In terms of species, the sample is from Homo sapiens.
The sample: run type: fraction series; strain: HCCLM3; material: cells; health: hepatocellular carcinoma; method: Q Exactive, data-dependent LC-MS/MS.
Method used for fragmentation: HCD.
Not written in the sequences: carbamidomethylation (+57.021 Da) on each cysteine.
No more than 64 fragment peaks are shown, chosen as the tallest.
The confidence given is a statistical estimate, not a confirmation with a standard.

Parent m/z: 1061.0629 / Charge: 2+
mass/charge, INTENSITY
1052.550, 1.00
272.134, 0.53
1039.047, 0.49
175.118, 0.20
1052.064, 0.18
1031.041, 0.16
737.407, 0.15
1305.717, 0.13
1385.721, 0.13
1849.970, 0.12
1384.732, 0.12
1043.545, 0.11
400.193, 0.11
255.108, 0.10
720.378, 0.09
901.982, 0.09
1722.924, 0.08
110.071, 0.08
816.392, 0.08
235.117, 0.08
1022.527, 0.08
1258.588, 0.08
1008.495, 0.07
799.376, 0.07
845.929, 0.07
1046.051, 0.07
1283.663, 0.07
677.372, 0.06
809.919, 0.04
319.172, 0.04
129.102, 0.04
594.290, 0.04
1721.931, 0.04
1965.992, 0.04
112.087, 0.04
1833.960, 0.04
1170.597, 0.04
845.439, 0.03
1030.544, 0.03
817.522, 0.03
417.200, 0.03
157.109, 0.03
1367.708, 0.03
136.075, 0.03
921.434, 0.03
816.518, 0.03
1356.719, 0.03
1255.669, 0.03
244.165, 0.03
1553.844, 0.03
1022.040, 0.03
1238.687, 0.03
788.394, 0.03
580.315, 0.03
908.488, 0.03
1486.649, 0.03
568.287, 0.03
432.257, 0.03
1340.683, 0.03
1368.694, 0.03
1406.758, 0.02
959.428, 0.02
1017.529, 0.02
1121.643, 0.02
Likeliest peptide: RDQPAFTPSGILTPHALGSR (0.99)
Calculated monoisotopic mass: 2120.1127 Da | Mass error: -0.7 ppm | Bonds covered: 13 of 19 | Stretches of unproven order: R1-D2, P4-A5, P8-S9, G10-I11, P14-H15, G18-S19
Peak identities:
175.118,y_1
319.172,y_3
432.257,y_4
737.407,y_7
1121.643,y_11
1305.717,y_13
1406.758,y_14
1553.844,y_15
1721.931,y_17
1849.970,y_18
272.134,b_2
400.193,b_3
568.287,b_5
816.392,b_7
1170.597,b_11
1283.663,b_12
1384.732,b_13
809.919,b_15++
845.439,b_16++
901.982,b_17++
157.109,y_1-H2O
720.378,y_7-NH3
255.108,b_2-NH3
799.376,b_7-NH3
1367.708,b_13-NH3
1356.719,a_13
1052.064,precursor-H2O++
1052.550,precursor-NH3++
235.117,int(PH)
110.071,imm. H
112.087,imm. R-NH3